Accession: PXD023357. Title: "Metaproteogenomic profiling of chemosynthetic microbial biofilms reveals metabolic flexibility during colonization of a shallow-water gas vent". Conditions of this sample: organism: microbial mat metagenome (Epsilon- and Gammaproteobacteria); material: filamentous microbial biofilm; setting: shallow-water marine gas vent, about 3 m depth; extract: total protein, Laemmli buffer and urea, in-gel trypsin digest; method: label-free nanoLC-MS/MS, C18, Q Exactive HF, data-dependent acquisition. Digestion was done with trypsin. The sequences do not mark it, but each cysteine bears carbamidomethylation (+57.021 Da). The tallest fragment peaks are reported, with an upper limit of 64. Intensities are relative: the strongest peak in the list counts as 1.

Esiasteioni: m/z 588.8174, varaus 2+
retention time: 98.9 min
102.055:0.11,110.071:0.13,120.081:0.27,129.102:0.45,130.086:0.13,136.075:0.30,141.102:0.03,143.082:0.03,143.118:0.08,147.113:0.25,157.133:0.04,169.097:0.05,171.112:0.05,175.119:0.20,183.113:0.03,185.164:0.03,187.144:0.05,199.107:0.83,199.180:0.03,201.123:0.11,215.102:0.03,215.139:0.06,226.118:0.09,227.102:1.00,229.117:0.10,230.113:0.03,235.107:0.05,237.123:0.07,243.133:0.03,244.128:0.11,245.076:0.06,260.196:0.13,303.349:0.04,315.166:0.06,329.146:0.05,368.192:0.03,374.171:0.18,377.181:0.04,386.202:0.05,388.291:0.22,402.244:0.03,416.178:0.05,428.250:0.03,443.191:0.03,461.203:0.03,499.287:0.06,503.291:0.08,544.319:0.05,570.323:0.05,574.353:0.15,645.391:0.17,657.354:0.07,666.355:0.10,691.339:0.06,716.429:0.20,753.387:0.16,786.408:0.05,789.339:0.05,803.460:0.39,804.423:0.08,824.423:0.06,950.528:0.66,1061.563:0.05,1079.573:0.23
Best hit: PEFSAAADKLK
Chance of being right: 99%
Theoretical neutral mass: 1175.6186 Da | Precursor error: +1.4 ppm | Matched intensity: 70% | Bond coverage: 9 of 10 | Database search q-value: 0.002 | Residues whose order the peaks leave open: A7-D8
Fragment ions:
mz,ion
227.10,b2
199.11,a2
950.53,y9
129.10,y1-H2O
803.46,y8
120.08,immonium F
147.11,y1
1079.57,y10
388.29,y3
716.43,y7
374.17,b3
645.39,y6
574.35,y5
130.09,y1-NH3
260.20,y2
102.06,immonium E
244.13,int DK
315.17,int ADK
789.34,b8
235.11,int FS
386.20,int AADK
329.15,int AAAD
1061.56,y10-H2O
377.18,int FSAA
443.19,b4-H2O
461.20,b4
428.25,int ADKL
143.08,int AA
230.11,int SAA